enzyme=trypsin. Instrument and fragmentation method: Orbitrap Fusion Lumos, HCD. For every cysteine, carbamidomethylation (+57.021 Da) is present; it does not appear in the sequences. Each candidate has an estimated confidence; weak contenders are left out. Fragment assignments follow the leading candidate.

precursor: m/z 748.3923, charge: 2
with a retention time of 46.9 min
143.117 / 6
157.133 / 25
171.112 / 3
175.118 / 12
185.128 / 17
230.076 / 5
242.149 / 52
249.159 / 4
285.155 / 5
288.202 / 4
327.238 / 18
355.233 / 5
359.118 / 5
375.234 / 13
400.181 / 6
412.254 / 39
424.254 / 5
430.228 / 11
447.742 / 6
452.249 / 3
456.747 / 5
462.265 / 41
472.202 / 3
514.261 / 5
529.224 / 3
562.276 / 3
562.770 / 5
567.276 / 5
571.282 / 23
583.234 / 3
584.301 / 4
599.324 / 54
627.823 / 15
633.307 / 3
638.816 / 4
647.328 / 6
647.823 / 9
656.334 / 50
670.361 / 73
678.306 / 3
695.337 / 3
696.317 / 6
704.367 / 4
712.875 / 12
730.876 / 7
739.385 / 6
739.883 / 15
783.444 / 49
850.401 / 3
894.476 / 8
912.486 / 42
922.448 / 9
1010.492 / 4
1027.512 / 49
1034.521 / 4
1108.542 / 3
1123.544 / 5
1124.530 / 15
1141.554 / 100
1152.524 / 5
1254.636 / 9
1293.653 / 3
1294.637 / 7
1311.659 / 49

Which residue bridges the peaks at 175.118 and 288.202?
A residue mass of 113.084, that of leucine or isoleucine (L/I), matches the observed gap of 113.084.

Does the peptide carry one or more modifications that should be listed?
No reportable modification.

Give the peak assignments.
- LG-CO internal, 143.117
- a_2+, 157.133
- LG internal, 171.112
- y_1+, 175.118
- b_2+, 185.128
- ND internal, 230.076
- b_3+, 242.149
- GLN internal, 285.155
- y_2+, 288.202
- a_4+, 327.238
- b_4+, 355.233
- NDE internal, 359.118
- y_3+, 375.234
- GLND internal, 400.181
- y_8-H2O++, 447.742
- b_5-NH3+, 452.249
- y_8++, 456.747
- y_4+, 462.265
- LNDE internal, 472.202
- y_9++, 514.261
- y_10-H2O++, 562.276
- y_10-NH3++, 562.770
- b_6-NH3+, 567.276
- y_10++, 571.282
- b_6+, 584.301
- y_5+, 599.324
- y_11++, 627.823
- y_12-H2O++, 647.328
- y_12-NH3++, 647.823
- y_12++, 656.334
- y_6+, 670.361
- b_7-H2O+, 695.337
- b_7-NH3+, 696.317
- y_13-NH3++, 704.367
- y_13++, 712.875
- parent-H2O++, 739.385
- parent-NH3++, 739.883
- y_7+, 783.444
- y_8-H2O+, 894.476
- y_8+, 912.486
- y_9-NH3+, 1010.492
- y_9+, 1027.512
- b_10+, 1034.521
- y_10-H2O+, 1123.544
- y_10-NH3+, 1124.530
- y_10+, 1141.554
- y_11+, 1254.636
- y_12-H2O+, 1293.653
- y_12-NH3+, 1294.637
- y_12+, 1311.659

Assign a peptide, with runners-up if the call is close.
ALGLNDELAHSSIR
Est. probability: 99%